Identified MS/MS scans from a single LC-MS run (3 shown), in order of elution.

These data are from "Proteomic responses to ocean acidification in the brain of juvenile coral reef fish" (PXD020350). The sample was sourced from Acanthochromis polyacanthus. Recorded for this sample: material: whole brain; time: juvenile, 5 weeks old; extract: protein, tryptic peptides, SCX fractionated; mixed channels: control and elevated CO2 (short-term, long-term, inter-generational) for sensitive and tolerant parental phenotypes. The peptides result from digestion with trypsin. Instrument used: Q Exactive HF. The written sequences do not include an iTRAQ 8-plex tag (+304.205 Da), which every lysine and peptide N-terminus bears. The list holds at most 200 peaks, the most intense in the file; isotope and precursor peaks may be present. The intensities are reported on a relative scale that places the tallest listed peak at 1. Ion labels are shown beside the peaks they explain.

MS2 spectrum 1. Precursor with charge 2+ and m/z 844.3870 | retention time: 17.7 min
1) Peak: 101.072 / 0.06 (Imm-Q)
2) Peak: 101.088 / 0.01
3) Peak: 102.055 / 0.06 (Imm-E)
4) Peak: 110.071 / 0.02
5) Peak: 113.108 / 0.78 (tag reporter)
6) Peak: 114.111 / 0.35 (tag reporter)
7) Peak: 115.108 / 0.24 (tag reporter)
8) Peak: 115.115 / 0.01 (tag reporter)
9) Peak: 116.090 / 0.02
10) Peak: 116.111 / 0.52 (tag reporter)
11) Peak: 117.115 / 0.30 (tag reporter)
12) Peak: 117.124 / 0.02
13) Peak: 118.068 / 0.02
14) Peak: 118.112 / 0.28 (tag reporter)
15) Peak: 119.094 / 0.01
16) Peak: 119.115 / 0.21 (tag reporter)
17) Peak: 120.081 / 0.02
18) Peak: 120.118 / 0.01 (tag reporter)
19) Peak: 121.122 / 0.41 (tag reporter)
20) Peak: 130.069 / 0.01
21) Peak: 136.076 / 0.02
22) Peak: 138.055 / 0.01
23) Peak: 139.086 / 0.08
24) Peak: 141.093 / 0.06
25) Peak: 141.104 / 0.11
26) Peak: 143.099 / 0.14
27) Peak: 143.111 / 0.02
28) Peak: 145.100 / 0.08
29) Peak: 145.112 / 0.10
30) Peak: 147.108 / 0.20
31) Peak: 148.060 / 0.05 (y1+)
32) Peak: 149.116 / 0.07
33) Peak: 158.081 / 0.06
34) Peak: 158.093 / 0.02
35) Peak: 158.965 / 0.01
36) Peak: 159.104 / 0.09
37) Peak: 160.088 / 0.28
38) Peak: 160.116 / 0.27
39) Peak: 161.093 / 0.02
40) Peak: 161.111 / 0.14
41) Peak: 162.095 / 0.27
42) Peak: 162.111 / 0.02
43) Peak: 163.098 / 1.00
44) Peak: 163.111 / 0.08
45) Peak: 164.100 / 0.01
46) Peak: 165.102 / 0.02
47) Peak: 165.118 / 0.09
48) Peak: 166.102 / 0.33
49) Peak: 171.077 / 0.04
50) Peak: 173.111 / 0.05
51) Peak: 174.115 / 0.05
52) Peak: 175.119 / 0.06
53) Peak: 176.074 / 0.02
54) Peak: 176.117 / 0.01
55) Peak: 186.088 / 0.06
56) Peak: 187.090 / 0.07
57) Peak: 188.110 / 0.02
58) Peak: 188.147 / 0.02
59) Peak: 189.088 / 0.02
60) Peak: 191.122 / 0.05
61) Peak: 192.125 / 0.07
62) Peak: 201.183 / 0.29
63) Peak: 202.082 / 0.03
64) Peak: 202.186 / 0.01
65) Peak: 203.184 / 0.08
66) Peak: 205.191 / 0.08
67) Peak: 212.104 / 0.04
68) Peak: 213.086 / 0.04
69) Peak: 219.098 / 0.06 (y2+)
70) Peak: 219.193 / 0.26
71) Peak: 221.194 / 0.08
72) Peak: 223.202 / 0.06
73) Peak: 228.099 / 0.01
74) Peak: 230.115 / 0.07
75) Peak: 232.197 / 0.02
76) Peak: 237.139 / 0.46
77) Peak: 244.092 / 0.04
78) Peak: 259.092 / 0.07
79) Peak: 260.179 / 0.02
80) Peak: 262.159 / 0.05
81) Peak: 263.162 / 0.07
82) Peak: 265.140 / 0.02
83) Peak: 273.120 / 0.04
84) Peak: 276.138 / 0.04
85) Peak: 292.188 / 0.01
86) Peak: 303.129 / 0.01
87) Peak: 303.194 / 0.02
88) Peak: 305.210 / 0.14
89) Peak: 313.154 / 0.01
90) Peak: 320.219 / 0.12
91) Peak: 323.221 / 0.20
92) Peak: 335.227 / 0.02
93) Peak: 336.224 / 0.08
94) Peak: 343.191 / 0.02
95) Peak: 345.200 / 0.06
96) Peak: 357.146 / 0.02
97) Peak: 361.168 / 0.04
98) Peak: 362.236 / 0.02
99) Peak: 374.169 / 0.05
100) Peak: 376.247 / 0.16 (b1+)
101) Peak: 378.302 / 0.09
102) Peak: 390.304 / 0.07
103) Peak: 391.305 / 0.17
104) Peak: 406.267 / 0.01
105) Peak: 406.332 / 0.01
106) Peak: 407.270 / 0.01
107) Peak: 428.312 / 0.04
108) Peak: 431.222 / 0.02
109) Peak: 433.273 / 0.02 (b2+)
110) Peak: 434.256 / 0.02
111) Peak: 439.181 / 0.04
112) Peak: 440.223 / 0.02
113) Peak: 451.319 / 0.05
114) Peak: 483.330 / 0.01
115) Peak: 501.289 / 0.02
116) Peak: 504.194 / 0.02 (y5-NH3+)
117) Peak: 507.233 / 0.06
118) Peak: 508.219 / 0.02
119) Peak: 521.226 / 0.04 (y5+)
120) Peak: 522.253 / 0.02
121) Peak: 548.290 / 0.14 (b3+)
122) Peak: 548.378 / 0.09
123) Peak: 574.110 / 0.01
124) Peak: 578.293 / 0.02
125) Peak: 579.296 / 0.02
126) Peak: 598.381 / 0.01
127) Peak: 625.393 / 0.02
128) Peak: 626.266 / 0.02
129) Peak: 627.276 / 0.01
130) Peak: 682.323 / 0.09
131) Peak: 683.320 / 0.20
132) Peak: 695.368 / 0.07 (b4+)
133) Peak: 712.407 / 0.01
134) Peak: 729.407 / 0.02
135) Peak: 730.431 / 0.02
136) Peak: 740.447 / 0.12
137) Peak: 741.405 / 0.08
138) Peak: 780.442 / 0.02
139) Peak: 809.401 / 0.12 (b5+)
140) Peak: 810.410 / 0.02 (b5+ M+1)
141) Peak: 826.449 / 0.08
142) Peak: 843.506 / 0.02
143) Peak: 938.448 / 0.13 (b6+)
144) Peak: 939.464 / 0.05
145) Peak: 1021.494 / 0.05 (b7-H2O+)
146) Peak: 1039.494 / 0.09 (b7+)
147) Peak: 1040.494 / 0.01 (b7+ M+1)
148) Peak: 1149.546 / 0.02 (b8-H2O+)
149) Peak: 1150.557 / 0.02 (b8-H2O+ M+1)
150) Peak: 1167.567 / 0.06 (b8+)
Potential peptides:
* AGDFNETQTSNAE | strong
Modifications: only the fixed ones
Formula: C62[13C]7H106N19[15N]O29
Bonds covered: 10 of 12
Neutral mass: 1686.759 Da
Residues the ladder does not order: T9-N11

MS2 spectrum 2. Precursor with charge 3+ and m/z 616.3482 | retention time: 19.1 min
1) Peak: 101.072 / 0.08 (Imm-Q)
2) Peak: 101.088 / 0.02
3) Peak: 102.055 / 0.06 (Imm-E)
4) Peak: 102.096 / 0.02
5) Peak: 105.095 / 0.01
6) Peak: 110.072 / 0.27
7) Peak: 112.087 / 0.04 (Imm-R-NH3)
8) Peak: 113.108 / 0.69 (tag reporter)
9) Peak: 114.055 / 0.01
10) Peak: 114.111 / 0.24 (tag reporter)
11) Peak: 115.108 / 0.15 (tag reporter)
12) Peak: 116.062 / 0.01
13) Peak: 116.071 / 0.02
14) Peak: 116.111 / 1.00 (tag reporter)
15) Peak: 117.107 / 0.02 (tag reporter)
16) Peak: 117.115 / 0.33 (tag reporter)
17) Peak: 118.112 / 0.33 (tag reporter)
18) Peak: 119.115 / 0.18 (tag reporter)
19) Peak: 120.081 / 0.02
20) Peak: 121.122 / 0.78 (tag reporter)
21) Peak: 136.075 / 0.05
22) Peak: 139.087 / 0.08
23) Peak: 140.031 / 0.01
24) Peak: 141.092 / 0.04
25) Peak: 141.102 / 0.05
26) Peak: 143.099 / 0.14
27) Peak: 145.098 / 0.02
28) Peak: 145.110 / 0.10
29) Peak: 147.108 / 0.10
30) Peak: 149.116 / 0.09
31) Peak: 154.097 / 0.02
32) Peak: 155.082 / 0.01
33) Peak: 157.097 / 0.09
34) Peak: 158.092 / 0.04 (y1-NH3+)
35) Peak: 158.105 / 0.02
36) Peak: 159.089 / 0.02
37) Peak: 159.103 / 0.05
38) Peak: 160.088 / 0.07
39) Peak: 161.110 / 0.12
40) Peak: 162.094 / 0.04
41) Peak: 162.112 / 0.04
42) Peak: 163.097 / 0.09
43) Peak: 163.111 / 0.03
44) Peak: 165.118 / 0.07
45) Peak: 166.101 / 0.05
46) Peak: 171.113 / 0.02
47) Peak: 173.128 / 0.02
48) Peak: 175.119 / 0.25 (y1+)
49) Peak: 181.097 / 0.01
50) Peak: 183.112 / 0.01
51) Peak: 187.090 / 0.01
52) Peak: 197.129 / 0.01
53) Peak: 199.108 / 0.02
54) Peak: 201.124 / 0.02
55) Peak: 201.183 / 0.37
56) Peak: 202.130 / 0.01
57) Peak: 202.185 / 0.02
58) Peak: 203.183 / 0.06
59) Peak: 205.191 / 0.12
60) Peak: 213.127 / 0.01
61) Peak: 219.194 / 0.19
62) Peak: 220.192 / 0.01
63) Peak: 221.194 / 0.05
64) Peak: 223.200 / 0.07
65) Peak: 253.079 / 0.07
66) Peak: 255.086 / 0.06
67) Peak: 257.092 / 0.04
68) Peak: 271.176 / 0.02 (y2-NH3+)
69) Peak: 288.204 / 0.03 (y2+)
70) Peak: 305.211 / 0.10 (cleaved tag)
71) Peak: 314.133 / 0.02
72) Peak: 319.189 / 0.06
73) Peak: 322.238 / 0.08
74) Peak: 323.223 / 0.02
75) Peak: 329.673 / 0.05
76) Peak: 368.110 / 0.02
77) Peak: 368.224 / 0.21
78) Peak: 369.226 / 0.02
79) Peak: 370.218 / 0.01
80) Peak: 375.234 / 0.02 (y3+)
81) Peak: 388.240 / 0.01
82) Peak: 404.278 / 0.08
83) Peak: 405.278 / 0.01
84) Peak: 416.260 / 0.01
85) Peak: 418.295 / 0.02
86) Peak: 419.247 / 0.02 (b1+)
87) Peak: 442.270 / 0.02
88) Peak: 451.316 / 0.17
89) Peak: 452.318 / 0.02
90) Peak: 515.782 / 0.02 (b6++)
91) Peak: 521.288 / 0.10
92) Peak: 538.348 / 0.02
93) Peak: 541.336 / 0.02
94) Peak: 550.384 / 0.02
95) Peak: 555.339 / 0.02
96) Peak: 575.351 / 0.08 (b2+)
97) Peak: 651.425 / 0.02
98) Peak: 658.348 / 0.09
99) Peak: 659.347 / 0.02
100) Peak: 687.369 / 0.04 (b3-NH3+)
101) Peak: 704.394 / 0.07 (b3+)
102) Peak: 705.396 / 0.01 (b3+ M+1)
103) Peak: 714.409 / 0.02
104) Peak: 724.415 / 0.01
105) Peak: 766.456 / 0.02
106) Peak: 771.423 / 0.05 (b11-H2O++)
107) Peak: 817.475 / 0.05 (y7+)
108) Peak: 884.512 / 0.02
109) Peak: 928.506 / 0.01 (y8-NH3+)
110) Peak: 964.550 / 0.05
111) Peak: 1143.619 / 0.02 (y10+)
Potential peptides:
* NREPTQLESLSIR | strong
Modifications: only the fixed ones
Formula: C71[13C]7H135N24[15N]O26
Bonds covered: 7 of 12
Neutral mass: 1846.023 Da
Residues the ladder does not order: P4-Q6, L7-L10

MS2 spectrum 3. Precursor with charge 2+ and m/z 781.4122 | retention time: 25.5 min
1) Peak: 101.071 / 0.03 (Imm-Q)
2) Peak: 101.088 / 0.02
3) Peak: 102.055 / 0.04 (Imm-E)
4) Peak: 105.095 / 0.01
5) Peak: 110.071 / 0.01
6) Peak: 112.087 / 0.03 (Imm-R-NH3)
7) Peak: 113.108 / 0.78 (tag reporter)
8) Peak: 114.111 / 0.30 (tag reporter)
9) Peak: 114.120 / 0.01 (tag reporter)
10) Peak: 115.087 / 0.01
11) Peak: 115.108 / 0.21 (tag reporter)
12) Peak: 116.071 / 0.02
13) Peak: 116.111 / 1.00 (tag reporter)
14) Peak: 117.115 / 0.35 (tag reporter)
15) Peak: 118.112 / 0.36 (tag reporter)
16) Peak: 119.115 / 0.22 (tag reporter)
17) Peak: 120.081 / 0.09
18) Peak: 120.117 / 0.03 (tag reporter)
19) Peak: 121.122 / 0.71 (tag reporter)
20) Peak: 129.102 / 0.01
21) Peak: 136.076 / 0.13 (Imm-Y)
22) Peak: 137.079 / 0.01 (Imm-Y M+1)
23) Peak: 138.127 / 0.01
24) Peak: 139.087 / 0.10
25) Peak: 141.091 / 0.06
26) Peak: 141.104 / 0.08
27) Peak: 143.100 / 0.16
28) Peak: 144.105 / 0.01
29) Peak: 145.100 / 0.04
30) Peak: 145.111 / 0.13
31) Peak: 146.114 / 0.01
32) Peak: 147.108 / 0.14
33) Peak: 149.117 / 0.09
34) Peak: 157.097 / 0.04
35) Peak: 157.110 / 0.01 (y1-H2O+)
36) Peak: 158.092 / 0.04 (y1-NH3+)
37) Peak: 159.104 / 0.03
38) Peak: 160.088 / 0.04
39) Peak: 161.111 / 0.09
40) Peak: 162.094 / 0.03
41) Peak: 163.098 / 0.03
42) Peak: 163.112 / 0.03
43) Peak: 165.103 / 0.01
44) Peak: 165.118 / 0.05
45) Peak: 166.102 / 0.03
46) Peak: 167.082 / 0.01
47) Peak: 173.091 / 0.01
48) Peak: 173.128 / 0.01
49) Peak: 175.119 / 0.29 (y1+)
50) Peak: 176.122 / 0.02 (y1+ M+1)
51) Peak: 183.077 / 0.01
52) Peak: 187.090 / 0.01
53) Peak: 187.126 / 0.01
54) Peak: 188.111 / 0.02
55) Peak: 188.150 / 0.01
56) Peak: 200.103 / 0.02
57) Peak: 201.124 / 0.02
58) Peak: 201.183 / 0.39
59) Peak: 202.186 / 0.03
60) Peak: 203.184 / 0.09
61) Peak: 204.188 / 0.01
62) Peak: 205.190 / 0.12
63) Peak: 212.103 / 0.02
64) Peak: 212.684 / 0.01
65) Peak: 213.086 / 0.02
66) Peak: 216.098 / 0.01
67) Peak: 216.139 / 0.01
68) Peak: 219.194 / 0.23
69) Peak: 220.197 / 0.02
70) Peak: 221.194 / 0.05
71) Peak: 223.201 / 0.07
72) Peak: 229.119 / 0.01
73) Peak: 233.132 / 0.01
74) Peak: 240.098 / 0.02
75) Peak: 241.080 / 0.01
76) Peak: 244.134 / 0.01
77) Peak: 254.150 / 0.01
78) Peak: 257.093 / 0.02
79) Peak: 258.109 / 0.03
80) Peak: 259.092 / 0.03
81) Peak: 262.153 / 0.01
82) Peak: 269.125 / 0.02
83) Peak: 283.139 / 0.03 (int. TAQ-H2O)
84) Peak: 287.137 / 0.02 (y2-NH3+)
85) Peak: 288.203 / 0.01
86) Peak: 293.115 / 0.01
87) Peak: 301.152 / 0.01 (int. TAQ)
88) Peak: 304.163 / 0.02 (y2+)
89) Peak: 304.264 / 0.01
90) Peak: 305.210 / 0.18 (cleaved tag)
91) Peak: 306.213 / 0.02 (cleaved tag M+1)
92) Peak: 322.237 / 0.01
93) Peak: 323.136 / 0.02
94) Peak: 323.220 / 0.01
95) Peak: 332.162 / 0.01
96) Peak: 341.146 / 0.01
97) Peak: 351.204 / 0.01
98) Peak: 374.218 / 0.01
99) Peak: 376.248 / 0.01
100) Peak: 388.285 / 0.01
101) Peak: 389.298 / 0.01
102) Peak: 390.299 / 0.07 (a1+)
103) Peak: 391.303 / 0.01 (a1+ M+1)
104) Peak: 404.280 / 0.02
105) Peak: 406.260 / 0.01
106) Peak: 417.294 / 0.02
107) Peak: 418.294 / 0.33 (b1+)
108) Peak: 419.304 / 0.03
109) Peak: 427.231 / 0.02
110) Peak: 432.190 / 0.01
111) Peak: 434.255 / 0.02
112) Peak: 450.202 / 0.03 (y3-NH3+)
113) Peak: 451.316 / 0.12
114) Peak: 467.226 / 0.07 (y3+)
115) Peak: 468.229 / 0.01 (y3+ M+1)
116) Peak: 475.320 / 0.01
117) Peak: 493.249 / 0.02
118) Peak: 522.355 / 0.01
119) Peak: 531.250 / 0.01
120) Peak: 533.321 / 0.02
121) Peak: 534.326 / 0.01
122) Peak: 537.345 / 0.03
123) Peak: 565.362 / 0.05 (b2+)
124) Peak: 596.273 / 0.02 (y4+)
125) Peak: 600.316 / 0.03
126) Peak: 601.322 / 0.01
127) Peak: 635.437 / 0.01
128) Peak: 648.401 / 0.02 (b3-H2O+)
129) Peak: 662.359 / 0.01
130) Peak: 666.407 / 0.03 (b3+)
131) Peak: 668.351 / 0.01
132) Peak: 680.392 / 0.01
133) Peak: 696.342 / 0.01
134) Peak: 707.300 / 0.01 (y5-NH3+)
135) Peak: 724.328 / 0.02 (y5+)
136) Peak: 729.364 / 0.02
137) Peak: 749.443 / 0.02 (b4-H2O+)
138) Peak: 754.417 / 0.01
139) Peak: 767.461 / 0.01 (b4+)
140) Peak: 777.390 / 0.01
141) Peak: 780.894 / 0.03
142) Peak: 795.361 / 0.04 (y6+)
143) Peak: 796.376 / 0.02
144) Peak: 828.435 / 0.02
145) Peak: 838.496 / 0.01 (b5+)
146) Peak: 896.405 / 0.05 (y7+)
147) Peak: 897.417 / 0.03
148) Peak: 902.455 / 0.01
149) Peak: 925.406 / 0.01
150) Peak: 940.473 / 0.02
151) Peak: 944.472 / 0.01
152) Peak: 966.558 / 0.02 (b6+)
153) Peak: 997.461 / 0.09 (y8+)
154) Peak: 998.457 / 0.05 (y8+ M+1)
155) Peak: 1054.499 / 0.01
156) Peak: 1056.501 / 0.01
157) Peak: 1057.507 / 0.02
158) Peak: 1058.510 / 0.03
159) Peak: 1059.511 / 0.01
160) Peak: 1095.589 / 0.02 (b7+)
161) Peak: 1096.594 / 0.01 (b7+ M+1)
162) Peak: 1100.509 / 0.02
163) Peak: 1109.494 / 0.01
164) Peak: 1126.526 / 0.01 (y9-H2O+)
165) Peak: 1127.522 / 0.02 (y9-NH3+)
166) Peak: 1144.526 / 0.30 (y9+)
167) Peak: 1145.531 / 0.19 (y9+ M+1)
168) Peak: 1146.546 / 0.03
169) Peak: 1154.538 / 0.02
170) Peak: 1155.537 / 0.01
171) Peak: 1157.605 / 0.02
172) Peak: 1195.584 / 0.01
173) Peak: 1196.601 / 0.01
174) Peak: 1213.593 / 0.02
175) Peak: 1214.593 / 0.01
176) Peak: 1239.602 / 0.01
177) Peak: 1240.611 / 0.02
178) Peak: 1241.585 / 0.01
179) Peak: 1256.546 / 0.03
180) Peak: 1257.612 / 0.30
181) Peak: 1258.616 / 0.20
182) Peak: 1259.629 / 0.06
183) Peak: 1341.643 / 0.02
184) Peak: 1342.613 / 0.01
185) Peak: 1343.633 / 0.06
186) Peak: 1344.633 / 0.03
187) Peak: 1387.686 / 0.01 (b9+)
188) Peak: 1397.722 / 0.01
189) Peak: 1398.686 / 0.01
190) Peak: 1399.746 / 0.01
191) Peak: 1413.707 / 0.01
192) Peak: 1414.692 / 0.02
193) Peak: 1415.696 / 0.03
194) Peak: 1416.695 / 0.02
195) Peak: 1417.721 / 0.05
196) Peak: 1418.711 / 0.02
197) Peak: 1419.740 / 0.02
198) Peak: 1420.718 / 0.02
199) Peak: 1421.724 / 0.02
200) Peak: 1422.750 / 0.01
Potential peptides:
* IFTTAQEYER | very strong
Modifications: only the fixed ones
Formula: C63[13C]7H108N17[15N]O22
Bonds covered: 9 of 9
Neutral mass: 1560.810 Da
Residues the ladder does not order: none